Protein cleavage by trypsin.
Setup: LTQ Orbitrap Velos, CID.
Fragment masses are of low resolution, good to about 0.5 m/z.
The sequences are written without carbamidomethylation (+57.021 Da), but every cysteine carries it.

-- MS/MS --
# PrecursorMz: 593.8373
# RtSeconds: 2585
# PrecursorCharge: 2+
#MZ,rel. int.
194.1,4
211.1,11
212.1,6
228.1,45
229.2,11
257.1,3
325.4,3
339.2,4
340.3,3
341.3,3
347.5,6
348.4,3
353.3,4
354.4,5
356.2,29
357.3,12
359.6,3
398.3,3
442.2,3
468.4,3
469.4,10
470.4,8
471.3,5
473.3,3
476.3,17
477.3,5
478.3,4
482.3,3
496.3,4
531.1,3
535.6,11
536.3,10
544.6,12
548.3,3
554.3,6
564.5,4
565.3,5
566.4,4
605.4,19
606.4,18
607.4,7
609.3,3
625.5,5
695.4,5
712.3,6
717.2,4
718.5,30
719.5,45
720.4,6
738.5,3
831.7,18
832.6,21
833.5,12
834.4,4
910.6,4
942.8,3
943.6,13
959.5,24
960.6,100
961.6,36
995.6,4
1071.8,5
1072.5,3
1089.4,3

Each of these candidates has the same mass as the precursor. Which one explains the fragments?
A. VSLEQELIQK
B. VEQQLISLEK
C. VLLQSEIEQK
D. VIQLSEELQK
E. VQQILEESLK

E.

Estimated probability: 0.99
Interpreted peaks: 211.1 (b2-NH3) | 228.1 (b2) | 339.2 (b3-NH3) | 356.2 (b3) | 469.4 (b4) | 476.3 (y4) | 477.3 (y4 isotope) | 535.6 (y9-H2O²⁺) | 544.6 (y9²⁺) | 564.5 (b5-H2O) | 565.3 (b5-NH3) | 605.4 (y5) | 718.5 (y6) | 831.7 (y7) | 959.5 (y8)